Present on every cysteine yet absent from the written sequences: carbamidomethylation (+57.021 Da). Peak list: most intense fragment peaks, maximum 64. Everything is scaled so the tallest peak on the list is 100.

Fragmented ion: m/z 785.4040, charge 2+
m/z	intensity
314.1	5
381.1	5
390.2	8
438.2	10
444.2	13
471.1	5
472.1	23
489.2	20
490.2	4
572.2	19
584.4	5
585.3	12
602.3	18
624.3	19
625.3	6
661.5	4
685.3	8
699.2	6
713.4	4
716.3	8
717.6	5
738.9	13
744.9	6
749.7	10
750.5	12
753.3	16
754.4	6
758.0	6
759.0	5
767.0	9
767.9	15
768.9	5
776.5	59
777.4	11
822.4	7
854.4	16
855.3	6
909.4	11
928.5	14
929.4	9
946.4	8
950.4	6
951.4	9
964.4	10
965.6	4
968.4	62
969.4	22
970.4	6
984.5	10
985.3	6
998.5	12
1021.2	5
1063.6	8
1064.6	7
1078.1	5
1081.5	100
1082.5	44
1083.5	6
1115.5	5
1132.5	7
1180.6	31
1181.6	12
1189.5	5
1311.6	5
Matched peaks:
572.2: y5
685.3: y6 +L
822.4: y7 +H
909.4: y8 +S
998.5: b9
776.5: precursor-H2O 2+
Putative peptide: FTIADLSHLPNADR
Certainty: likely
Alternatives: CFM(ox)LSAEILQITK (long shot)
The fragments do not clearly separate these candidates.

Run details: The proteins had been digested by trypsin. Peptides were fragmented with CID. MS2 resolution: low (0.5 m/z tolerance).